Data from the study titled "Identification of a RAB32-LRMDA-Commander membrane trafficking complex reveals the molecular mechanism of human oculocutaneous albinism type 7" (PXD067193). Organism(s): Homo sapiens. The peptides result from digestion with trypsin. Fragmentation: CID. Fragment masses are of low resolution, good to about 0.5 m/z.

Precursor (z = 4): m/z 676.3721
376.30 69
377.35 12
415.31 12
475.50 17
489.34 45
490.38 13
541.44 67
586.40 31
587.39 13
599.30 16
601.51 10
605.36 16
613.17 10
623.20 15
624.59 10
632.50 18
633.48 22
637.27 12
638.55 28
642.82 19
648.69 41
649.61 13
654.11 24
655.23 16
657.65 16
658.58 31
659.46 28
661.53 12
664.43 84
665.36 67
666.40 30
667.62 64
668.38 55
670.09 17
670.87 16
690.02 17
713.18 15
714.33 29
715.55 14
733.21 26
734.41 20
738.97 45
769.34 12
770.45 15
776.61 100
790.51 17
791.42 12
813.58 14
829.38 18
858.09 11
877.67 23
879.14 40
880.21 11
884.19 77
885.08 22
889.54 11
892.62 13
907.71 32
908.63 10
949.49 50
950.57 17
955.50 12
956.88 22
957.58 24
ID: (+229.16)-IMLFTGGPPTQGPGMVVGDELK(+229.16)
Match probability: 99%
Modifications: a TMT 6/10/11-plex tag on the N-terminus and a TMT 6/10/11-plex tag on K22
Elemental formula: C116[13C]8H202N26[15N]2O34S2
Monoisotopic mass: 2701.4589 Da
Cleavages seen: 8 of 21
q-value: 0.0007
Species: Homo sapiens
Measured neutral mass: 2701.459 Da
Fragment ions: y1 (376.30); y1 M+1 (377.35); y2 (489.34); y2 M+1 (490.38); y4 (733.21); y5 (790.51); b15^2 (858.09); y15^2 (877.67); y6 (889.54); b6 (892.62); b16^2 (907.71); b7 (949.49); b7 M+1 (950.57)